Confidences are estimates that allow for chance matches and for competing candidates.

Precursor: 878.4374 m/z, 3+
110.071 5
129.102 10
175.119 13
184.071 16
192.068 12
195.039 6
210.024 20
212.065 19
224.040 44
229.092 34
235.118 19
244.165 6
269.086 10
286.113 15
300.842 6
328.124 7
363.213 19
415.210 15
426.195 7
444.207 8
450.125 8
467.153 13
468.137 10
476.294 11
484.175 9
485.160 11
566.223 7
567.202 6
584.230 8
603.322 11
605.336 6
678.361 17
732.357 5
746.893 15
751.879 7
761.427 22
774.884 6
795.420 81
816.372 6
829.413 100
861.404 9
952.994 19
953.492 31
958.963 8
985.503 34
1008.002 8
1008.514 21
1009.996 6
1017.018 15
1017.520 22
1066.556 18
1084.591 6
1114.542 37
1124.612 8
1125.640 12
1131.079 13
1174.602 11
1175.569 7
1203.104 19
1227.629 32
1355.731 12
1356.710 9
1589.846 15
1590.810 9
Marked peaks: 110.071 -> imm(H); 175.119 -> y1; 212.065 -> b2-NH3; 229.092 -> b2; 235.118 -> int. PH; 269.086 -> b3-NH3; 286.113 -> b3; 363.213 -> int. PHK; 415.210 -> y7^2; 444.207 -> int. SEVQ; 476.294 -> int. PHKI; 484.175 -> b5-H2O; 485.160 -> b5-NH3; 584.230 -> b6-NH3; 603.322 -> y5; 605.336 -> int. PHKIE; 678.361 -> y12^2; 732.357 -> y6; 746.893 -> y13^2; 795.420 -> y14^2; 816.372 -> b15-NH3^2; 829.413 -> y7; 952.994 -> y17^2; 953.492 -> y17^2 M+1; 985.503 -> y9; 1008.002 -> y18-H2O^2; 1008.514 -> y18-NH3^2; 1017.018 -> y18^2; 1017.520 -> y18^2 M+1; 1066.556 -> y19^2; 1114.542 -> y10; 1131.079 -> y20^2; 1174.602 -> y21^2; 1203.104 -> y22^2; 1227.629 -> y11; 1355.731 -> y12; 1589.846 -> y14
Sequence: NNGSEVQSLDPHKIEGVPENNVTR
How sure: 99%
Calculated mass: 2632.2841 Da
Precursor mass error: +2.4 ppm
Intensity explained: 72%
Bond coverage: 16 of 23
Precursor neutral mass: 2632.290 Da
Residues whose order the peaks leave open: S8-D10, G16-V17, N20-T23

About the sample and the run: Proteins were subjected to digestion with trypsin. What were the spectra measured on? Q Exactive HF.